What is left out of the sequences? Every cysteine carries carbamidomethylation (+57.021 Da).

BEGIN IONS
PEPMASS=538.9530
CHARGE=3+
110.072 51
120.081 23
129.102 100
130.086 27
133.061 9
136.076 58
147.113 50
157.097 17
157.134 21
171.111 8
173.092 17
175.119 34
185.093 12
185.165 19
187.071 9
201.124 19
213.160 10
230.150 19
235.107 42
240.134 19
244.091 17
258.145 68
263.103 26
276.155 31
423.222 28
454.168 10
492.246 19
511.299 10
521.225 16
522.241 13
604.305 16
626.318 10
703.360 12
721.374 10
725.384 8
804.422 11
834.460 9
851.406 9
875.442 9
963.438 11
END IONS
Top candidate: ALPSAGTAAATVDDAKR
Conf.: 85%
Alternative assignments: none close
Molecular formula: C67H115N21O25
Precursor error: -0.1 ppm
Share of listed intensity explained: 9%
Precursor neutral mass: 1613.837 Da
Specificity: one end was not made by the enzyme
Residues whose order the peaks leave open: A1-A10, T11-V12, D13-K16
Peak annotations: a2 = 157.13, y1 = 175.12, y5 = 604.31, y7 = 804.42

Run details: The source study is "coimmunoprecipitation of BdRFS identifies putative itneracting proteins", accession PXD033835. The analysed material came from Brachypodium distachyon. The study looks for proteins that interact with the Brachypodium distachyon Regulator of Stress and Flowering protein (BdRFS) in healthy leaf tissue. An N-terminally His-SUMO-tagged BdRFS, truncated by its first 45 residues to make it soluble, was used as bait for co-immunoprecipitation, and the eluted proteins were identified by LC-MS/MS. The sample: material: leaf; health: healthy; extract: co-immunoprecipitation eluate, in-gel trypsin digest. Protease used: trypsin. Run on Q Exactive HF. Processing: isotope clusters collapsed and converted to charge 1; other peaks left as measured.